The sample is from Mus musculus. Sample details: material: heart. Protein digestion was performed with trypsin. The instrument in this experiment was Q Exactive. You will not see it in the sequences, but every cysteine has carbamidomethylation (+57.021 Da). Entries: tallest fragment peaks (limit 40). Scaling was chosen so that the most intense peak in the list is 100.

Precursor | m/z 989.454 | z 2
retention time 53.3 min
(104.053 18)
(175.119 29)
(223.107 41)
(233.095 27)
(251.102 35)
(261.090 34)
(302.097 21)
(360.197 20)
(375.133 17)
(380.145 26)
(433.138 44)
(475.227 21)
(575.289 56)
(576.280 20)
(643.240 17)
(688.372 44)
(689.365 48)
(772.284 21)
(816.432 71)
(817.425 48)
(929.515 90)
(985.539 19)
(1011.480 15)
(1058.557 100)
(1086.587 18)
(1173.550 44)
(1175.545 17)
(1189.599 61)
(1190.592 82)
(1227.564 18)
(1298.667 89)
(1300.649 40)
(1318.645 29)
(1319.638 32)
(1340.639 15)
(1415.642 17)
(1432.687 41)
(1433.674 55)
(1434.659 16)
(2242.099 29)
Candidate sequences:
  MEGDLNEMEIQLSQANR, probability 0.99
PTMs: none | Chemical formula: C79H132N24O31S2 | Calculated monoisotopic mass: 1976.8932 Da | Matched intensity: 57%
Explained peaks:
(104.053 18) [immonium M]
(175.119 29) [y(1)]
(223.107 41) [?]
(233.095 27) [a(2)]
(251.102 35) [?]
(261.090 34) [b(2)]
(302.097 21) [internal EGD]
(360.197 20) [y(3)]
(375.133 17) [internal NEM]
(380.145 26) [?]
(433.138 44) [b(4)]
(475.227 21) [?]
(575.289 56) [y(5)]
(576.280 20) [?]
(643.240 17) [b(6)-NH3]
(688.372 44) [y(6)]
(689.365 48) [?]
(772.284 21) [b(7)-NH3]
(816.432 71) [y(7)]
(817.425 48) [?]
(929.515 90) [y(8)]
(985.539 19) [?]
(1011.480 15) [?]
(1058.557 100) [y(9)]
(1086.587 18) [?]
(1173.550 44) [?]
(1175.545 17) [?]
(1189.599 61) [y(10)]
(1190.592 82) [y(10) iso1]
(1227.564 18) [?]
(1298.667 89) [?]
(1300.649 40) [?]
(1318.645 29) [y(11)]
(1319.638 32) [y(11) iso1]
(1340.639 15) [?]
(1415.642 17) [?]
(1432.687 41) [y(12)]
(1433.674 55) [?]
(1434.659 16) [?]
(2242.099 29) [?]